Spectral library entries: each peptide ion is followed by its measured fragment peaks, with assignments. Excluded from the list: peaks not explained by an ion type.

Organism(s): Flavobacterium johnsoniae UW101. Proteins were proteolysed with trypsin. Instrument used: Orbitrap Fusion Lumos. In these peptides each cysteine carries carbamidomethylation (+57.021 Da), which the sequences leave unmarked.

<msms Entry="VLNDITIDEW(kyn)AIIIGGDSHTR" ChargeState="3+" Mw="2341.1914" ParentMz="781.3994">
<x>175.118 185.164 187.143 199.179 201.122 202.081 213.159 215.138 217.081 227.174 228.133 229.117 230.076 245.076 276.165 312.155 327.202 330.165 343.159 365.164 391.160 417.139 435.149 442.228 444.207 459.208 482.249 500.255 506.184 527.317 555.312 615.284 638.352 672.304 711.308 712.299 729.323 825.382 842.407 884.467 938.470 955.491 1068.574 1139.610 1329.680 1458.718 1573.750</x>
<intensity>5.9 42.7 9.0 8.6 4.7 3.1 19.8 6.0 5.3 3.5 6.1 5.8 14.9 10.7 4.6 4.4 3.7 9.2 27.2 3.3 4.2 3.2 7.6 18.4 5.4 3.6 4.8 36.7 8.2 7.4 6.4 4.6 3.1 11.1 3.5 4.4 100.0 3.8 86.8 3.9 4.1 71.4 34.5 29.2 9.1 4.4 12.0</intensity>
<assignment>"y1" "a2" "int. IT-CO" "int. II-CO" "int. DI-CO" "int. ND-CO" "b2" "int. IT" "int. DE-CO" "int. II" "int. LN" "int. DI" "int. ND" "int. DE" "y2" "int. DIT-H2O" "b3" "int. DIT" "int. LND" "y7 2+" "int. EW(kyn)A" "int. DEW(kyn)-H2O" "int. DEW(kyn)" "b4" "int. NDIT" "int. TIDE" "y4-H2O" "y4" "int. DEW(kyn)A" "a5" "b5" "y5" "b6-H2O" "y6" "y7-H2O" "y7-NH3" "y7" "y8-NH3" "y8" "b8" "y9-NH3" "y9" "y10" "y11" "y12" "y13" "y14"</assignment>
</msms>
Estimated confidence: very likely, 90%

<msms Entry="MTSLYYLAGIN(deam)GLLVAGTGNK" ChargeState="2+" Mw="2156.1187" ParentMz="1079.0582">
<x>215.084 233.094 249.158 261.154 277.153 284.196 286.138 299.137 302.115 318.176 320.126 327.132 346.174 364.185 399.222 405.214 415.198 419.222 433.209 440.216 458.234 459.219 465.231 476.243 511.253 529.270 530.253 547.280 568.276 578.260 596.271 646.348 759.431 872.513 929.536 1026.553 1027.536 1044.561 1157.644 1196.653 1214.666 1285.702 1398.783 1561.856</x>
<intensity>9.1 16.4 12.8 6.1 15.8 6.9 15.9 15.3 40.2 16.2 10.9 21.2 22.2 16.3 12.6 11.4 17.6 20.4 7.0 15.3 7.0 7.8 6.5 57.3 7.1 11.8 6.5 100.0 7.3 12.8 6.3 45.1 22.2 6.6 45.5 9.0 8.4 74.0 11.9 6.0 38.4 27.9 13.6 7.3</intensity>
<assignment>"b2-H2O" "b2" "int. LY-CO" "y2" "int. LY" "int. GLL" "int. GIN(deam)" "int. YY-CO" "b3-H2O" "y3" "b3" "int. YY" "int. SLY-H2O" "int. SLY" "int. IN(deam)GL" "a4" "b4-H2O" "y4" "b4" "int. LYY" "y5-H2O" "y5-NH3" "int. TSLY" "y5" "int. YYLA" "y6-H2O" "y6-NH3" "y6" "a5" "b5-H2O" "b5" "y7" "y8" "y9" "y10" "y11-H2O" "y11-NH3" "y11" "y12" "y13-H2O" "y13" "y14" "y15" "y16"</assignment>
</msms>
Estimated confidence: near certain, 99%